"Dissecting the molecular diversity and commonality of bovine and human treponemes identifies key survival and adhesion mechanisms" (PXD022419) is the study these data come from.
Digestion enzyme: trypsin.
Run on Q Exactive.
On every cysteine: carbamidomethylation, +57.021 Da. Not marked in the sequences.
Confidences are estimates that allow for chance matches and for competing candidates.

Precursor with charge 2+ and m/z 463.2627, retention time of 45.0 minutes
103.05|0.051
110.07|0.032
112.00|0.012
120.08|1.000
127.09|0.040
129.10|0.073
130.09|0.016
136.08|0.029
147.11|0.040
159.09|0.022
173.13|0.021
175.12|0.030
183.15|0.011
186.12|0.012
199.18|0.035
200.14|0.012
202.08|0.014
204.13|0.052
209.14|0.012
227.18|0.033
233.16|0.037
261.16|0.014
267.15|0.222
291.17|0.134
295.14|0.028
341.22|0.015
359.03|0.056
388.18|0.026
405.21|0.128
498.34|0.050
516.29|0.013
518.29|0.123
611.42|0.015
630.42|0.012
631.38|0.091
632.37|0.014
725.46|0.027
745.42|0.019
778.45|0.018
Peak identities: 120.08: immonium F | 129.10: y1-H2O | 130.09: y1-NH3 | 147.11: y1 | 186.12: y2-H2O | 199.18: internal-IL-CO | 202.08: internal-NS | 204.13: y2 | 227.18: internal-IL | 233.16: internal-FI-CO | 261.16: internal-FI | 267.15: a2 | 291.17: y3 | 295.14: b2 | 341.22: internal-ILN | 388.18: y4-NH3 | 405.21: y4 | 518.29: y5 | 631.38: y6 | 778.45: y7
Likeliest peptide: FFILNSGK
Chance of being right: 99%
Runners-up: none in contention
Modified residues: none | Precursor error: +4.3 ppm | Intensity explained: 82% | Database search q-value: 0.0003 | From protein: CpXC domain-containing protein (TPE_1205, S5ZU52) | Position in protein: 133-140 | Observed mass: 924.511 Da